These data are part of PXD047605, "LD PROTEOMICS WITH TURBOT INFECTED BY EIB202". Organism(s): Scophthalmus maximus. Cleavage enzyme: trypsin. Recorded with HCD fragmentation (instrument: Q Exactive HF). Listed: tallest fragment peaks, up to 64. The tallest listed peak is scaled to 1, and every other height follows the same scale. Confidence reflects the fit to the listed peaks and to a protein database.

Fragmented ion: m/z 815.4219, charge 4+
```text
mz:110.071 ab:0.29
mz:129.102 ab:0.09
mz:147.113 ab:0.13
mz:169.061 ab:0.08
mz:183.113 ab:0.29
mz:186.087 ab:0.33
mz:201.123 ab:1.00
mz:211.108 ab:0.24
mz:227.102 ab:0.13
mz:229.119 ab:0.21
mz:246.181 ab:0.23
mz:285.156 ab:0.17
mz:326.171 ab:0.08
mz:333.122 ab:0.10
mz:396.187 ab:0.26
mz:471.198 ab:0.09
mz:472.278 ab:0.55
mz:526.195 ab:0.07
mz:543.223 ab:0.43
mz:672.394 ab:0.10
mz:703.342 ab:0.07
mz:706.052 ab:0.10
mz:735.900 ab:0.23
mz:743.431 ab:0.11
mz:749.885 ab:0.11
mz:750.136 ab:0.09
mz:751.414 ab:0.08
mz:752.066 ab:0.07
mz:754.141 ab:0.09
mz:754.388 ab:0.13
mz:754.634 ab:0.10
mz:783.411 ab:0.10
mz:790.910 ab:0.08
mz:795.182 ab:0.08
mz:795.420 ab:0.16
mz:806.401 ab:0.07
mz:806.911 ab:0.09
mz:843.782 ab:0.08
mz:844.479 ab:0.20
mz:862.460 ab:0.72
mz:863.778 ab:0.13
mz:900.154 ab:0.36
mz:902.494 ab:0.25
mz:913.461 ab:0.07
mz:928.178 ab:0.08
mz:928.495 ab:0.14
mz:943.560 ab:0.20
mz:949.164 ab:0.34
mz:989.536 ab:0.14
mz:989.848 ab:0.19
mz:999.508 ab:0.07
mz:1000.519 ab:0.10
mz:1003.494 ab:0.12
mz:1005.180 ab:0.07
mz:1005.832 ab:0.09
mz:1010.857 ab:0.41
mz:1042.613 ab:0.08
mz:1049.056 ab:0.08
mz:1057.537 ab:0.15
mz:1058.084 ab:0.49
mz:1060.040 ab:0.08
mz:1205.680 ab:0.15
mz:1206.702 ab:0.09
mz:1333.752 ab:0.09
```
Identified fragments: y1 +K 147.113, y2 +V 246.181, y4 +PE 472.278, y6 +TV 672.394, y7 +A 743.431, y8 +T 844.479, y9 +V 943.560, y10 +V 1042.613, y11 +Y 1205.680, y12 +Q 1333.752, y13^2 +H 735.900, y16^2 +PVH 902.494, y19^2 +PTI 1058.084, y20^3 +H 751.414, y23^3 +GFE 862.460, y24^3 +I 900.154, y25^3 +M[Oxidation] 949.164, y27^3 +GQ 1010.857, b2 +EV 229.119, b27^3 1005.180, y1-H2O 129.102, y14-H2O^2 795.420, b2-H2O 211.108, b4-H2O 396.187, b5-H2O 543.223, a2 201.123, internal GQ 186.087, internal PE 227.102, internal VGQ 285.156, internal VPE 326.171, internal GQM[Oxidation] 333.122, internal GFEH 471.198, imm. H 110.071
Possible identities: {"EVGQM[Oxidation]IGFEHPTIPVHHQYVVTATVPEVK": "99%"}
Precursor error: +1.3 ppm
Cleavages seen: 18 of 28
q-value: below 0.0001
Taxon: Scophthalmus maximus
Measured neutral mass: 3257.658 Da
Order not shown by the fragments: E1-V2, G3-Q4, G7-E9, P11-I13, P14-H16, T24-V25, P26-E27